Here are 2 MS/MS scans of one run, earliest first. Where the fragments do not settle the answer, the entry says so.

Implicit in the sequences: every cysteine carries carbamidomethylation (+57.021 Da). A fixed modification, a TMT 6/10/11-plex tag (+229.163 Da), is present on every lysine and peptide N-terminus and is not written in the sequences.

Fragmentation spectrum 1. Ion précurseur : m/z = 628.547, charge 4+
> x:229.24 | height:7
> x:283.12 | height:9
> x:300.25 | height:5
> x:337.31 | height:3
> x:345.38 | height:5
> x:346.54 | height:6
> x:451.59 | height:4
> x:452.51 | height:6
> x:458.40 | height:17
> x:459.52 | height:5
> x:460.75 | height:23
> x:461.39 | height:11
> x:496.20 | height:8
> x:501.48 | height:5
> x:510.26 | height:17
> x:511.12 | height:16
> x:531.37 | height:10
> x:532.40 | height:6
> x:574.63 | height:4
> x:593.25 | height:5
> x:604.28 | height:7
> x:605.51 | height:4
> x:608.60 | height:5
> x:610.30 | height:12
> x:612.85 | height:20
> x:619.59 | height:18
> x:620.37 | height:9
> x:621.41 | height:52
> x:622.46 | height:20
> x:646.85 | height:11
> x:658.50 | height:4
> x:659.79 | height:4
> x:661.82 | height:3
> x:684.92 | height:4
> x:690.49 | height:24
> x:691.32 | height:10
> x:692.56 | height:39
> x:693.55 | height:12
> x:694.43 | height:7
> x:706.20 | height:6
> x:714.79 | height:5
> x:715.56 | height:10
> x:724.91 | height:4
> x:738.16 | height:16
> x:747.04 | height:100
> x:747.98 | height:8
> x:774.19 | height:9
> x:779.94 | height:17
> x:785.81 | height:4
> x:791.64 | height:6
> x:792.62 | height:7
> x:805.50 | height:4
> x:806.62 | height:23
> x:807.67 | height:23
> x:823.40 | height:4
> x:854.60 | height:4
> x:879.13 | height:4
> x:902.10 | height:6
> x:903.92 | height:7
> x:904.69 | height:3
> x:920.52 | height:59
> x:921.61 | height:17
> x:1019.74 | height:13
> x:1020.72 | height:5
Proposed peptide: no peptide assigned
Measured neutral mass: 2510.159 Da

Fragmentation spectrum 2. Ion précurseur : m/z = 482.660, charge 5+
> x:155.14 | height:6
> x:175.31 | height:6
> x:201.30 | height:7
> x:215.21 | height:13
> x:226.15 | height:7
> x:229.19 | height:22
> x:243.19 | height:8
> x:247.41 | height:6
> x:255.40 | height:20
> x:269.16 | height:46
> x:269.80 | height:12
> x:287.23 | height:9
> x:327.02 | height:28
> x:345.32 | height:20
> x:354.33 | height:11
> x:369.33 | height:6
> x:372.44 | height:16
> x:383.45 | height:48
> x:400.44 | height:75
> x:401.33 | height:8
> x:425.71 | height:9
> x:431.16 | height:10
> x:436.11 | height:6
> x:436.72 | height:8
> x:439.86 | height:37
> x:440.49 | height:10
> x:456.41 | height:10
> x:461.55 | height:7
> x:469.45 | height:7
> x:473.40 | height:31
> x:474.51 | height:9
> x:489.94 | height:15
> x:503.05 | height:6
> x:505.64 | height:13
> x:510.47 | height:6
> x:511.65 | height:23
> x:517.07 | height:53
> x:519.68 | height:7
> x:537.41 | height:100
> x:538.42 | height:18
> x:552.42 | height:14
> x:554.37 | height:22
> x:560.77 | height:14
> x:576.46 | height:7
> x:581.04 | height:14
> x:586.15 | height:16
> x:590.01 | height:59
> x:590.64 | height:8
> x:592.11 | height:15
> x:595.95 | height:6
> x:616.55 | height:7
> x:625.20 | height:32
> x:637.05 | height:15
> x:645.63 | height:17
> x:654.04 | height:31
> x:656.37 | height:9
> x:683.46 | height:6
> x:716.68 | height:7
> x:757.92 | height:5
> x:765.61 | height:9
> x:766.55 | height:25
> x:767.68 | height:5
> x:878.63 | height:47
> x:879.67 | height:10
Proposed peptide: no reliable match
Measured neutral mass: 2408.264 Da

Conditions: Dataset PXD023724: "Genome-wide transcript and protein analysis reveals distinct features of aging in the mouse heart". The sample was sourced from Mus musculus. Cross-sectional aging study of hearts from genetically diverse Diversity Outbred mice at 6, 12 and 18 months of age, combining transcriptome and TMT proteome data to find age-related changes and genetic loci modulating them. Ten mice of mixed age and sex were labelled per TMT 10-plex batch, and each batch was fractionated. Recorded for this sample: strain: Diversity Outbred; material: heart; mixed in run: 10 mice of ages 6, 12 and 18 months, both sexes. The digest was prepared with trypsin. Instrument used: Orbitrap Fusion. Fragmentation used: CID. Fragment m/z values are accurate only to about 0.5.